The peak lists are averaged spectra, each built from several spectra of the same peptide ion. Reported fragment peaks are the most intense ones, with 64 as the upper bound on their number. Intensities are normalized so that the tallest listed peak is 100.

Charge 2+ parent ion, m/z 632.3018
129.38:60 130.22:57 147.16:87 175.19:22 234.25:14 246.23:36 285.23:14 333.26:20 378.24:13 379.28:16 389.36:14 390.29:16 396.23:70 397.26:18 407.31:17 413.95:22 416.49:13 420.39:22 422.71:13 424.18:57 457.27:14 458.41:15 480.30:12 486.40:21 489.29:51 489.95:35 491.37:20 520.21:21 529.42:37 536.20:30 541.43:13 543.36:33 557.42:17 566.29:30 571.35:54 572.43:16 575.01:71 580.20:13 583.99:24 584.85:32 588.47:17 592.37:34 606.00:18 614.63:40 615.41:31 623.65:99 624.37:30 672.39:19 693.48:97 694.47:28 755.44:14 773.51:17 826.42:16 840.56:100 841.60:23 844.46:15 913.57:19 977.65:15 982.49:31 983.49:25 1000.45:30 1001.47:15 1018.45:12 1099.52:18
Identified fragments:
| m/z | ion |
|---|---|
| 147.16 | y(1) |
| 246.23 | y(2) |
| 333.26 | y(3) |
| 420.39 | y(4) |
| 491.37 | y(5) |
| 592.37 | y(6) |
| 693.48 | y(7) |
| 840.56 | y(8) |
| 977.65 | y(9) |
| 489.29 | y(9)²⁺ |
| 575.01 | y(11)²⁺ |
| 424.18 | b(4) |
| 571.35 | b(5) |
| 672.39 | b(6) |
| 844.46 | b(8) |
| 422.71 | b(8)²⁺ |
| 1018.45 | b(10) |
| 755.44 | b(7)-H2O |
| 826.42 | b(8)-H2O |
| 1000.45 | b(10)-H2O |
| 1099.52 | b(11)-H2O |
| 396.23 | a(4) |
| 623.65 | p-H2O²⁺ |
| 572.43 | b(5) M+1 |
| 694.47 | y(7) M+1 |
| 841.60 | y(8) M+1 |
Best hit: DGNHFTTASSVK
Chance of being right: 0.99
PTMs: none
Formula: C53H82N16O20
Theoretical neutral mass: 1262.5891 Da
Matched intensity: 54%

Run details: Sample source (organism): Zea mays. Ion dissociation was performed by HCD. Fragment masses are of low resolution, good to about 0.5 m/z.